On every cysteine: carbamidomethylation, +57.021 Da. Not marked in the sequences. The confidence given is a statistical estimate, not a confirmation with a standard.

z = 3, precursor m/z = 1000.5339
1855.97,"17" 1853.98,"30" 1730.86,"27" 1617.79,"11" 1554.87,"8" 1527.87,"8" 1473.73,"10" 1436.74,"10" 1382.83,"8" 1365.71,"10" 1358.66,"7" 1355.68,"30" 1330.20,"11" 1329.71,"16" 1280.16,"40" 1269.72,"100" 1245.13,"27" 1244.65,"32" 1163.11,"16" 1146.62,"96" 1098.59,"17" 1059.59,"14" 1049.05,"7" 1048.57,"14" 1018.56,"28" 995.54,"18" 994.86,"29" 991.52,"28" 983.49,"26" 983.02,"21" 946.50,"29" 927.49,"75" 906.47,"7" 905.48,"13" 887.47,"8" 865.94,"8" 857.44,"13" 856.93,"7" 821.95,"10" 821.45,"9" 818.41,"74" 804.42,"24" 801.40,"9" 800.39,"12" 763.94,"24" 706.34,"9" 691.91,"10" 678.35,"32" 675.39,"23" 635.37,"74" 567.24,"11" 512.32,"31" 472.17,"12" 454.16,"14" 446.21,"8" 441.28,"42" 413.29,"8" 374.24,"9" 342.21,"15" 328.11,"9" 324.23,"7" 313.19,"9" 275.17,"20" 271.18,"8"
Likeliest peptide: KAAAVAYETLQPDDGSLPLLKPMSEVAGK
Reliability: 99%
Formula: C133H219N33O43S
Precursor mass error: +3.8 ppm
Matched intensity: 80%
Bond coverage: 18 of 28
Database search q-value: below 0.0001
Precursor neutral mass: 2998.580 Da
Residues whose order the peaks leave open: K1-A3, P12-D13, G15-S16, P18-L19, P22-E25, A27-K29
Annotation: 271.18 [b3], 275.17 [y3], 313.19 [int AAAV], 324.23 [int LPL], 328.11 [int PDD], 342.21 [b4], 374.24 [y4], 413.29 [a5], 441.28 [b5], 472.17 [int PDDGS], 512.32 [b6], 635.37 [y12(2+)], 675.39 [b7], 691.91 [y13(2+)], 763.94 [y15(2+)], 800.39 [y8-H2O], 804.42 [b8], 818.41 [y8], 821.45 [y16(2+)], 821.95 [y16(2+) M+1], 856.93 [b17-H2O(2+)], 857.44 [b17-H2O(2+) M+1], 865.94 [b17(2+)], 887.47 [b9-H2O], 905.48 [b9], 927.49 [y18(2+)], 946.50 [y9], 983.02 [y19-NH3(2+)], 991.52 [y19(2+)], 994.86 [precursor-NH3(3+)], 1018.56 [b10], 1059.59 [y10], 1098.59 [y21(2+)], 1146.62 [b11], 1163.11 [y22(2+)], 1244.65 [y23(2+)], 1269.72 [y12], 1280.16 [y24(2+)], 1329.71 [y25(2+)], 1382.83 [y13], 1473.73 [b14], 1617.79 [b16], 1730.86 [b17], 1853.98 [y18]

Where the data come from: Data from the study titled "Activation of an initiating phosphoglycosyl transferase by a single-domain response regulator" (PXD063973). Taxonomy: Myxococcus xanthus DK 1622. The sample: strain: DK1622 background; material: cells. Enzyme used for proteolysis: trypsin. The peptide ions were fragmented by HCD; the mass spectrometer was Orbitrap Exploris 480.